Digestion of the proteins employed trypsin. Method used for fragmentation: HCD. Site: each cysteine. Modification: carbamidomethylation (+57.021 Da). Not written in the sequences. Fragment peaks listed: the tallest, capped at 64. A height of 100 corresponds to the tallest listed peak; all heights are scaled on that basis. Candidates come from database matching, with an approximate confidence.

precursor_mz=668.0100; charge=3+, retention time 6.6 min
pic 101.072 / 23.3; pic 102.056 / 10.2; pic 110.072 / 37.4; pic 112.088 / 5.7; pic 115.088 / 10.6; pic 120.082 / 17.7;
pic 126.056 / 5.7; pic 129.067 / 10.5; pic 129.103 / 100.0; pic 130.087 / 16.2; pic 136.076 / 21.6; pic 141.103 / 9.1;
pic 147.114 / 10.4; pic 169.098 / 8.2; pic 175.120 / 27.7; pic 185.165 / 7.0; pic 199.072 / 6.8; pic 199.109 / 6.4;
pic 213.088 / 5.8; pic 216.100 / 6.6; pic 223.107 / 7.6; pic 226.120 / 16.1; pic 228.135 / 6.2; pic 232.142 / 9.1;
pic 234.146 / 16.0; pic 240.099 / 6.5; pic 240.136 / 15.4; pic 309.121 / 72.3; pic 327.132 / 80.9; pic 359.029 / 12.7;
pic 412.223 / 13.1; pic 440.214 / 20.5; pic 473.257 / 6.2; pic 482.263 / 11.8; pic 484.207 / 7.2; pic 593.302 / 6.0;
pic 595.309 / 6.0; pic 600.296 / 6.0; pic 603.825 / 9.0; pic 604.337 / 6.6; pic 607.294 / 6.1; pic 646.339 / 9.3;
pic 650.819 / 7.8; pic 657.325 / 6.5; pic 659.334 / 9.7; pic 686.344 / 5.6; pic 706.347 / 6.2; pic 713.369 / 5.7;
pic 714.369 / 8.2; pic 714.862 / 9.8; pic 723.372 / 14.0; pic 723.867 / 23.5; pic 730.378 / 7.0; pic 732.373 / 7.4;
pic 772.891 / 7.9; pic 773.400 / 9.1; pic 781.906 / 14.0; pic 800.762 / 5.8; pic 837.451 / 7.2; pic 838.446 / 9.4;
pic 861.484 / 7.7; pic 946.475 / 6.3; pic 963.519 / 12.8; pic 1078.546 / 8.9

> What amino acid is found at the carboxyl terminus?
Lysine, symbol K.

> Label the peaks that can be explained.
y1+ +K = 147.114 | y2+ +S = 234.146 | y6+ = 713.369 | y8+ +HL = 963.519 | y8++ = 482.263 | y9+ +D = 1078.546 | y10++ +K = 603.825 | y12++ +QE = 732.373 | y13++ +V = 781.906 | y14++ +L = 838.446 | b2+ +(-17.03)-QS = 199.072 | b3+ +Q = 327.132 | b4+ +L = 440.214 | b12++ = 723.372 | y1-H2O+ = 129.103 | y1-NH3+ = 130.087 | y8-NH3+ = 946.475 | y8-H2O++ = 473.257 | y10-NH3++ = 595.309 | y11-H2O++ = 659.334 | y12-NH3++ = 723.867 | y13-H2O++ = 772.891 | y13-NH3++ = 773.400 | b3-H2O+ = 309.121 | b12-H2O++ = 714.369 | b12-NH3++ = 714.862 | a4+ = 412.223 | SQ internal = 216.100 | VQ internal = 228.135 | Q immonium = 101.072 | E immonium = 102.056 | H immonium = 110.072 | R-NH3 immonium = 112.088

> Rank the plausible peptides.
1) (-17.03)-QSQLVQEKDHLRGEHSK	firm, 99%